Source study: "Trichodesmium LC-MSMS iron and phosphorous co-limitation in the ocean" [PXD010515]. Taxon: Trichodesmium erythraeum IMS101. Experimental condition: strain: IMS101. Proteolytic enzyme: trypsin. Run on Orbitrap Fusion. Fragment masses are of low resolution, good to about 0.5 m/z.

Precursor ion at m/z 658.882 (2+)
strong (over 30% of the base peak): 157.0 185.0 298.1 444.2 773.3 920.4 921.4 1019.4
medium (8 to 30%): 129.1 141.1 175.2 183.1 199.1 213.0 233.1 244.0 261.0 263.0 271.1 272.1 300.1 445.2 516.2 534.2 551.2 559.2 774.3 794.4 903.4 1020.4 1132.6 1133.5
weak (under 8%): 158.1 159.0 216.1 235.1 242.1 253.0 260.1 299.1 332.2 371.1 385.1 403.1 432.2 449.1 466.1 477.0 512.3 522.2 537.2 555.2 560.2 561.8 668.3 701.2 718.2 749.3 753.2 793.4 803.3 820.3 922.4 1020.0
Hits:
1. AILVFDVDGVIR, 0.99
Modified residues: none | Chemical formula: C61H101N15O17 | Calculated mass: 1315.7500 Da | Backbone bonds with an ion: 7 of 11 | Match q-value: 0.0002 | Source protein: HAD superfamily (Subfamily IA) hydrolase, TIGR01548 (Tery_3452, Q10YY0) | Neutral mass: 1315.749 Da
Peaks accounted for:
mz,ion
157.0,a_2 or y_1-H2O
175.2,y_1
185.0,b_2
271.1,y_2-NH3
298.1,b_3
444.2,y_4
445.2,y_4 isotope
559.2,y_5
560.2,y_5 isotope
773.3,y_7
774.3,y_7 isotope
903.4,y_8-NH3
920.4,y_8
921.4,y_8 isotope
1019.4,y_9
1132.6,y_10
1133.5,y_10 isotope